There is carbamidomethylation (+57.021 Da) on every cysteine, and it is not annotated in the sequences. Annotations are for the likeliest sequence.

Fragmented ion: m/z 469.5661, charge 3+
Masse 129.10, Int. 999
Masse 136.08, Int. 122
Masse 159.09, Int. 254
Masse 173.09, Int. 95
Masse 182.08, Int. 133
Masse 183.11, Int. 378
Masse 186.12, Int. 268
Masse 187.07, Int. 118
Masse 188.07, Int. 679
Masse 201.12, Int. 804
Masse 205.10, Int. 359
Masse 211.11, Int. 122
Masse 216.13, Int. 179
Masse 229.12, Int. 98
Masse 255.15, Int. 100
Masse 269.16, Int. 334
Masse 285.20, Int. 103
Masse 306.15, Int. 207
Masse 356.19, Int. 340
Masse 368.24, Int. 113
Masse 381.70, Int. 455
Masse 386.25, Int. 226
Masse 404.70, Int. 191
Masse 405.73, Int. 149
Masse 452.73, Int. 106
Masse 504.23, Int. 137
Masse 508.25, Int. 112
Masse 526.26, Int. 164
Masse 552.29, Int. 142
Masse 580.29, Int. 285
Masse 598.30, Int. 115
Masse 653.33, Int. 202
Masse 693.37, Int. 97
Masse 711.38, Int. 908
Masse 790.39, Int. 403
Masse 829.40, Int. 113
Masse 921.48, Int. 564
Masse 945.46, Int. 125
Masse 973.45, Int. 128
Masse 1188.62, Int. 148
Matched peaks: 205.10 = y1 | 306.15 = y2 | 285.20 = b2 | 386.25 = b3 | 829.40 = b7 | 973.45 = b9 | 368.24 = b3-H2O | 945.46 = a9 | 159.09 = immonium W
Candidates, best first:
1. RKTPCGEGSKTW (0.90)
Formula: C59H95N19O19S; Calculated mass: 1405.6772 Da; Mass error: -0.5 ppm; Explained intensity: 15%; Bond coverage: 6 of 11; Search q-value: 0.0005; Protein's organism: Caenorhabditis elegans; Measured neutral mass: 1405.676 Da

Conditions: Biological source: Caenorhabditis elegans. Sample conditions: strain: syp-4::ha(ie29); gfp::cosa-1(meIs8); genotype: HA-tagged SYP-4, GFP-tagged COSA-1; material: meiotic nuclei from germline; time: young adult (48 hours after L1); medium: peptone-enriched nematode growth medium with E. coli OP50; treatment: bait: anti-HA antibody (SYP-4::HA); extract: anti-HA immunoprecipitation, in-gel digestion. Peptides were produced with chymotrypsin as the protease.